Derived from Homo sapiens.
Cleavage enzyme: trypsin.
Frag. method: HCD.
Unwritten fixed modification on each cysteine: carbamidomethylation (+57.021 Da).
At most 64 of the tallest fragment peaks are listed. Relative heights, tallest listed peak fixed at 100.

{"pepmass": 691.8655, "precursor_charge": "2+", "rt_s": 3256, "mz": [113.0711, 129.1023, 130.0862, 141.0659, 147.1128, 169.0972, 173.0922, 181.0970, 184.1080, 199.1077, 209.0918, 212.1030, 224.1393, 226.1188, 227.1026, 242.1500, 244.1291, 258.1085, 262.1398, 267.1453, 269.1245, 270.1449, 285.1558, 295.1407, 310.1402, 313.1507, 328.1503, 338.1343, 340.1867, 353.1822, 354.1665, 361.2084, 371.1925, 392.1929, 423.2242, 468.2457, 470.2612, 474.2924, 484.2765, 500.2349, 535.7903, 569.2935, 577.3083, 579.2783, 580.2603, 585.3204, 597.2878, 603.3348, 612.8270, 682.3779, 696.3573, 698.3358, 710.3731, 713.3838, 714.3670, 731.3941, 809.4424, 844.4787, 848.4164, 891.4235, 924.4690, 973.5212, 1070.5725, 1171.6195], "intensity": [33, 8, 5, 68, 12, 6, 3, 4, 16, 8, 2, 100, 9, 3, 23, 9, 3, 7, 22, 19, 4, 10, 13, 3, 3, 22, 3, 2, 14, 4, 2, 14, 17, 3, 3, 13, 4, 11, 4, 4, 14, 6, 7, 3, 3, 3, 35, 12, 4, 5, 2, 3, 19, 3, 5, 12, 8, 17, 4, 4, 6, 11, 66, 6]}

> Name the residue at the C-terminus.
K = lysine.

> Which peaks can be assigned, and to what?
y1 147.1128; y2 262.1398; y3 361.2084; y4 474.2924; y5 603.3348; y6 731.3941; y7 844.4787; y8 973.5212; y9 1070.5725; y9^2 535.7903; y10 1171.6195; b1 141.0659; b2 212.1030; b3 313.1507; y1-H2O 129.1023; y1-NH3 130.0862; y2-H2O 244.1291; y5-H2O 585.3204; y6-H2O 713.3838; y6-NH3 714.3670; y10-H2O^2 577.3083; y11-H2O^2 612.8270; b3-H2O 295.1407; b4-H2O 392.1929; b8-H2O 891.4235; a1 113.0711; a2 184.1080; a3 285.1558; int AT 173.0922; int TP-H2O 181.0970; int TP 199.1077; int PE-H2O 209.0918; int PE 227.1026; int IQ 242.1500; int QE 258.1085; int ATP 270.1449; int TPE-H2O 310.1402; int TPE 328.1503; int PEI 340.1867; int EIQ-H2O 353.1822; int EIQ 371.1925; int PEIQ 468.2457; int QEIV 470.2612; int IQEI 484.2765; int EIQE 500.2349; int PEIQE 597.2878; int PEIQEI 710.3731

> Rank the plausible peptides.
(carb)-PATPEIQEIVDK (secure, 99%)

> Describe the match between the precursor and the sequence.
We calculate m/z 691.8617, so the error is +5.4 ppm.

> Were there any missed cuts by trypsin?
None present.

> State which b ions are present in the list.
b1, b2 and b3.

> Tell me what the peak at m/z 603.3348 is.
m/z 603.3348 is assigned as y5, that is, the last 5 residues (EIVDK), charge 1+.